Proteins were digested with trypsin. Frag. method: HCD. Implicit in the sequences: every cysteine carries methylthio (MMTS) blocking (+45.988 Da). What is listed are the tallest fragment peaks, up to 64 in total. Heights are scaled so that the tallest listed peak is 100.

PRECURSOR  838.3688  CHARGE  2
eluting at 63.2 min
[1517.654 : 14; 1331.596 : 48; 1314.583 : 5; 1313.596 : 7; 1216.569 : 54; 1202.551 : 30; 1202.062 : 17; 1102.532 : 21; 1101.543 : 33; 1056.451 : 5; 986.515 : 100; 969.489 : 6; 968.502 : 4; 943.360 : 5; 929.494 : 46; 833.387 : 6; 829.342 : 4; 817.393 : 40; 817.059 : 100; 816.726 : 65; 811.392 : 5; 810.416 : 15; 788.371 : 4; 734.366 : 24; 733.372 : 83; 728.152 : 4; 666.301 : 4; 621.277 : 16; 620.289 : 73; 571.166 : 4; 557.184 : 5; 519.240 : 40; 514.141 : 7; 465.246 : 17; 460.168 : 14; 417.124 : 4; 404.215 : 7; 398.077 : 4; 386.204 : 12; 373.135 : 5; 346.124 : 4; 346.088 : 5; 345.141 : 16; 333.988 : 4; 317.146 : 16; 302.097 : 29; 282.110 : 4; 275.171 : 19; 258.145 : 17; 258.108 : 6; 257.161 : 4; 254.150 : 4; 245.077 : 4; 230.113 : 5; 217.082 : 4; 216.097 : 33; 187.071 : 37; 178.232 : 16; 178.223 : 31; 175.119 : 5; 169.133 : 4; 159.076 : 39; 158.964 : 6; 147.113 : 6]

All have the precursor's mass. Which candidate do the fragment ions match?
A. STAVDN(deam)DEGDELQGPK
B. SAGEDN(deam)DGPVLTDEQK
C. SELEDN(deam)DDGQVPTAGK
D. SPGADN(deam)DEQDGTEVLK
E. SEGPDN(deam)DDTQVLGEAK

B, which is SAGEDN(deam)DGPVLTDEQK. Match counts for b and y ions: 1 for A, 20 for B, 3 for C, 1 for D and 3 for E.

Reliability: 0.98
Ion assignments: y1 at 147.113, b2 at 159.076, int GE at 187.071, b3 at 216.097, int TD at 217.082, int EQ-28 at 230.113, int ED at 245.077, int GPV at 254.150, y2-18 at 257.161, int EQ at 258.108, y2-17 at 258.145, y2 at 275.171, int GED at 302.097, a4 at 317.146, b4 at 345.141, int DN(deam)D at 346.088, int TDE at 346.124, int DEQ at 373.135, y3-18 at 386.204, y3 at 404.215, int GEDN(deam) at 417.124, b5 at 460.168, y8^2 at 465.246, y4 at 519.240, b6-18 at 557.184, y5 at 620.289, y12^2 at 666.301, y6 at 733.372, y8 at 929.494, b10 at 943.360, y9-18 at 968.502, y9-17 at 969.489, y9 at 986.515, b11 at 1056.451, y10 at 1101.543, y11 at 1216.569, y12-18 at 1313.596, y12 at 1331.596, y14 at 1517.654